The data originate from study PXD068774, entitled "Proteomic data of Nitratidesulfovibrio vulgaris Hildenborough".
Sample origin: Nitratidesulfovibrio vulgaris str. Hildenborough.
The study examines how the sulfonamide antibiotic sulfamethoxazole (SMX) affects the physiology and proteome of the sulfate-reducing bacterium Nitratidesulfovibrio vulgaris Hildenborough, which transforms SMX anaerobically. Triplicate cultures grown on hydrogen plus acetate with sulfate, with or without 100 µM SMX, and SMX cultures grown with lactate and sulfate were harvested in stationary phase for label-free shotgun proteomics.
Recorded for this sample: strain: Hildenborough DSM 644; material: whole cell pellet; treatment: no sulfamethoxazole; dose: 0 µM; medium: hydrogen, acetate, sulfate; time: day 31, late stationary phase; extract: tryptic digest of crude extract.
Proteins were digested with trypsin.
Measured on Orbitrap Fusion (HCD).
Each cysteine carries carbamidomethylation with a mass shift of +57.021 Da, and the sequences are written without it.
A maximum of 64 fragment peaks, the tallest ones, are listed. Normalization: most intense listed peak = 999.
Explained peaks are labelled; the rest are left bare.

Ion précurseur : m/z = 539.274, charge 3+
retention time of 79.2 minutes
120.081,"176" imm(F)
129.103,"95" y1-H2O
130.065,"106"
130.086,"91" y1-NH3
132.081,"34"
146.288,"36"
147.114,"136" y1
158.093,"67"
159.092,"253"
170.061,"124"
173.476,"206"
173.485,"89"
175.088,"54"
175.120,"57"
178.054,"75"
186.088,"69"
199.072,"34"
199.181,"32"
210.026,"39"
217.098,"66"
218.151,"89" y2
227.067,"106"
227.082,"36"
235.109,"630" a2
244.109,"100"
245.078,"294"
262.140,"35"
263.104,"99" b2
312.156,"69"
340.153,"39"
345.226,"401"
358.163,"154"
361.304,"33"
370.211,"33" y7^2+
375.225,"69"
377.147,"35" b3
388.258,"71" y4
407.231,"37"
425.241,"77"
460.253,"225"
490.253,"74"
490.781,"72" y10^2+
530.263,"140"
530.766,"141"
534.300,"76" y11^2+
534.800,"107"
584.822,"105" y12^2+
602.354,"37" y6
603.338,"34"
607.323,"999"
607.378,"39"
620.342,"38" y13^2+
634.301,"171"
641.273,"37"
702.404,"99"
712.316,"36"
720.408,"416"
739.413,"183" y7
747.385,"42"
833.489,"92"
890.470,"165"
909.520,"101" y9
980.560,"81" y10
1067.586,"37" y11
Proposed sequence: DFNATSAGIHVDGLAK
Posterior probability: 99%
PTMs: none
Calculated mass: 1614.8002 Da
Bond coverage: 11 of 15
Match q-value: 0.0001
Measured neutral mass: 1614.800 Da
Residues whose order the peaks leave open: D1-F2, G8-I9, V11-D12, G13-L14
Probable second peptide in the scan: WGMVIDLDK, charge 2, m/z 538.78; its peaks: 244.109 (b2) | 262.140 (y2) | 375.225 (y3) | 490.253 (y4) | 603.338 (y5) | 702.404 (y6) | 890.470 (y8)